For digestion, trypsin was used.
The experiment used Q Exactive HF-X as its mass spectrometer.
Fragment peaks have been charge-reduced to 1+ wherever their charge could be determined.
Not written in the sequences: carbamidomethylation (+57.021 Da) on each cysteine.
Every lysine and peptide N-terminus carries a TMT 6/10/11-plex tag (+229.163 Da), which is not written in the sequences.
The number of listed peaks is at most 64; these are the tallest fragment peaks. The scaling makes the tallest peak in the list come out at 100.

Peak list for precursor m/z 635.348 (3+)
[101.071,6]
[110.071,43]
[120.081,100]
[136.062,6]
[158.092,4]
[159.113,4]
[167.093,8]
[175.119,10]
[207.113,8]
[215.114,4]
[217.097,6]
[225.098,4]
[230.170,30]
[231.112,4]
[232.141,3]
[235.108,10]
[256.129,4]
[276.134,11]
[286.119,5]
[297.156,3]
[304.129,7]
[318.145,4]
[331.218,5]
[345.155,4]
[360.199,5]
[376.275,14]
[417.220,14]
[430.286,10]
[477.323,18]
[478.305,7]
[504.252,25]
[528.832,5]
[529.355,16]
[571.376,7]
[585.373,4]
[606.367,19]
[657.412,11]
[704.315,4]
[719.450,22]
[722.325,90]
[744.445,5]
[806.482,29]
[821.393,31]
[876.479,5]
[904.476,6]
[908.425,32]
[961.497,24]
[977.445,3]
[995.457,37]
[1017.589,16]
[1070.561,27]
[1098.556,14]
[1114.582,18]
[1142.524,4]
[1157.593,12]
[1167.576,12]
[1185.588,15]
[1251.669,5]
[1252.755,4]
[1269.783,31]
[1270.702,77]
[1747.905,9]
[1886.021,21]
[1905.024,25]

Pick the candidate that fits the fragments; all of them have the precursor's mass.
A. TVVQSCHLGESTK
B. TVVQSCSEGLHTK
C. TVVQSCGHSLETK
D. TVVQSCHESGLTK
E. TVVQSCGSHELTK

The answer is C. How many b and y ions does each candidate match? 8 for A, 8 for B, 14 for C, 8 for D and 11 for E.

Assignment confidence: very high
Fragment ions: Q immonium at 101.071, H immonium at 110.071, intact tag at 230.170, b1+ at 331.218, y1+ at 376.275, b2+ at 430.286, y2+ at 477.323, b3+ at 529.355, y3+ at 606.367, b4+ at 657.412, y4+ at 719.450, b5+ at 744.445, y5+ at 806.482, a6+ at 876.479, b6+ at 904.476, b7+ at 961.497, a8+ at 1070.561, b8+ at 1098.556, a9+ at 1157.593, b9-H2O+ at 1167.576, b9+ at 1185.588